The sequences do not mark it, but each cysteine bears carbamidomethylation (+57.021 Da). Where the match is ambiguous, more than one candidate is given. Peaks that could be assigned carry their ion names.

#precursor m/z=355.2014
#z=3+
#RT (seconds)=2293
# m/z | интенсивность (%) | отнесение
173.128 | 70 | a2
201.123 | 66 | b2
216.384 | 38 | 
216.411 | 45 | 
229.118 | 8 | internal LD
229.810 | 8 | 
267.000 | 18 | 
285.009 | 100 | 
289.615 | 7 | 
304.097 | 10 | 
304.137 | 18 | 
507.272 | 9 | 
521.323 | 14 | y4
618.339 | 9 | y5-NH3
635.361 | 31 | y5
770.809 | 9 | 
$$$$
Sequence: SLDINAFRK
Match probability: 0.90
Modified residues: none | Calculated mass: 1062.5822 Da | Explained intensity: 43% | Bonds covered: 3 of 8 | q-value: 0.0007 | Organism: Bos taurus | Observed mass: 1062.582 Da | Order not shown by the fragments: S1-L2, D3-I4, A6-K9

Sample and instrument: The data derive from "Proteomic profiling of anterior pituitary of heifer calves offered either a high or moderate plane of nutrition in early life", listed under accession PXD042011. The specimen is from Bos taurus. Conditions of this sample: material: anterior pituitary; treatment: high plane of nutrition; time: 21 weeks of age. Digestion was done with trypsin. Peptides were fragmented with HCD and the spectra were recorded on Q Exactive HF.